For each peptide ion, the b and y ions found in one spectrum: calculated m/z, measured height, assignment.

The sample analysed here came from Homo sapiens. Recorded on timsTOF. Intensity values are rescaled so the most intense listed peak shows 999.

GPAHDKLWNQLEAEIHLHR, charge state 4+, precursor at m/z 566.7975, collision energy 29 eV
281.664 543 y4++
312.178 443 y2
363.178 712 b4
425.262 331 y3
438.246 362 y7++
478.204 475 b5
502.767 612 y8++
510.257 487 b9++
559.309 543 y9++
562.321 312 y4
574.286 643 b10++
606.299 156 b6
630.828 999 b11++
675.405 362 y5
680.360 431 y11++
719.383 125 b7
773.400 493 y12++
795.389 450 b14++
804.448 137 y6
875.485 556 y7
905.463 356 b8
951.503 493 y15++
1004.527 475 y8
1019.506 56 b9

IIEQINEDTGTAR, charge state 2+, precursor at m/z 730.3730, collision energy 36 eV
356.218 524 b3
484.277 999 b4
505.273 410 y5
597.361 532 b5
620.300 385 y6
711.404 410 b6
749.342 393 y7
863.385 720 y8
976.469 426 y9
1104.528 459 y10
1233.571 483 y11
1346.655 336 y12

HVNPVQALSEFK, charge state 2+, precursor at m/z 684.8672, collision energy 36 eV
237.135 367 b2
351.178 445 b3
423.224 999 y3
510.256 765 y4
547.299 609 b5
623.340 546 y5
675.357 359 b6
694.377 539 y6
746.394 398 b7
822.436 312 y7
859.478 172 b8
921.504 398 y8
1018.557 640 y9
1075.553 523 b10
1132.600 624 y10
1231.668 390 y11

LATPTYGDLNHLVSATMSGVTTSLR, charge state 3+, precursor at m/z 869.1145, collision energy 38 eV
286.176 911 b3
383.229 340 b4
476.250 387 y9++
476.283 469 y4
484.277 421 b5
577.330 958 y5
605.808 367 y12++
647.340 700 b6
648.833 347 b12++
676.399 462 y6
698.367 992 b13++
711.885 557 y14++
733.420 401 y7
777.402 428 b15++
780.414 564 y15++
820.452 951 y8
827.925 435 b16++
837.436 591 y16++
893.446 143 b17++
951.491 843 y18++
951.493 693 y9
980.002 550 y19++
1052.541 530 y10
1061.533 428 y20++
1112.057 231 y21++
1123.578 258 y11
1160.584 999 y22++
1210.610 245 y12
1211.108 320 y23++
1309.678 435 y13

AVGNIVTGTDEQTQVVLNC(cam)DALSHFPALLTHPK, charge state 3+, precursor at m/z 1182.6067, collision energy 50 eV
342.177 999 b4
455.261 855 b5
554.330 598 b6
655.377 196 b7
712.399 752 b8
813.446 598 b9
876.530 659 y8
910.959 639 y16++
967.501 690 y17++
1023.599 237 y9
1057.516 762 b11
1185.575 381 b12
1245.152 566 y22++
1309.673 721 y23++

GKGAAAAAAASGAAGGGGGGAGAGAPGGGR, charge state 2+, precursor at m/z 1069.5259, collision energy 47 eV
314.182 542 b4
385.219 647 b5
443.236 999 y5
456.257 580 b6
527.294 704 b7
598.331 485 b8
642.332 638 y8
669.368 219 b9
699.353 409 y9
740.405 380 b10
941.455 380 y13
955.496 181 b13
1055.498 599 y15
1083.554 323 b15
1112.519 190 y16
1540.721 542 y22

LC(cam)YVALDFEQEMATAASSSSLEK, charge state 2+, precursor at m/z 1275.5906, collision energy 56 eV
274.122 226 b2
276.155 115 y2
389.239 128 y3
437.185 892 b3
476.271 299 y4
536.254 692 b4
563.304 263 y5
607.291 999 b5
650.336 366 y6
720.375 676 b6
737.368 955 y7
808.405 545 y8
835.402 587 b7
879.442 741 y9
980.490 638 y10
982.470 371 b8
1051.527 456 y11
1111.513 199 b9
1182.567 238 y12
1239.571 125 b10
1311.610 97 y13
1368.614 138 b11
1439.668 88 y14
1499.655 55 b12
1568.711 64 y15
1570.692 107 b13
1671.739 61 b14

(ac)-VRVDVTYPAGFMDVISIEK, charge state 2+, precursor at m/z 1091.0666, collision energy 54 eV
298.187 666 b2
476.271 450 y4
512.283 999 b4
589.356 649 y5
611.351 791 b5
688.424 616 y6
712.399 516 b6
875.462 516 b7

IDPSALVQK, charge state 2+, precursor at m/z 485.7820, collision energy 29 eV
374.240 369 y3
484.240 364 b5
487.324 257 y4
558.361 635 y5
645.393 579 y6
742.446 999 y7
857.473 383 y8

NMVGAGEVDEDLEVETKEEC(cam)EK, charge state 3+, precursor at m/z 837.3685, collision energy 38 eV
246.091 304 b2
345.159 745 b3
402.181 325 b4
436.186 284 y3
473.218 456 b5
565.229 259 y4
694.271 330 y5
754.843 436 y12++
758.350 314 b8
819.364 512 y13++
822.366 259 y6
873.377 243 b9
876.878 294 y14++
923.414 284 y7
926.412 396 y15++
990.933 436 y16++
1019.444 999 y17++
1052.456 238 y8
1054.962 416 y18++
1083.473 603 y19++
1117.447 259 b11
1133.007 365 y20++
1151.525 330 y9
1280.568 223 y10
1359.573 46 b13

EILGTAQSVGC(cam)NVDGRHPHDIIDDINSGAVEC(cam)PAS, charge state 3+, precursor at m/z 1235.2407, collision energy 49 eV
274.140 467 y3
434.170 277 y4
514.287 438 b5
563.213 496 y5
585.324 496 b6
662.281 343 y6
713.383 583 b7
790.340 729 y8
877.372 182 y9
897.931 350 b17++
946.458 999 b18++
1104.499 139 y11
1230.578 416 b12
1560.721 481 y15
1635.776 598 b31++

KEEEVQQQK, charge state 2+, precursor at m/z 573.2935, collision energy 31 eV
387.187 758 b3
403.230 589 y3
516.230 303 b4
531.289 277 y4
615.298 999 b5
743.357 437 b6
759.400 80 y6
871.416 330 b7
888.442 437 y7
999.474 437 b8
1017.485 250 y8

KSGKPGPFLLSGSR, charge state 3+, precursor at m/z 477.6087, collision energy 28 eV
319.172 285 y3
400.227 872 b8++
406.204 619 y4
438.751 380 y8++
456.769 455 b9++
498.303 449 b5
515.788 481 y10++
519.289 518 y5
555.325 396 b6
579.835 418 y11++
608.346 449 y12++
632.373 999 y6
651.862 634 y13++
652.378 544 b7
779.441 433 y7
799.446 122 b8
876.494 238 y8
912.530 507 b9
933.515 407 y9
1030.568 751 y10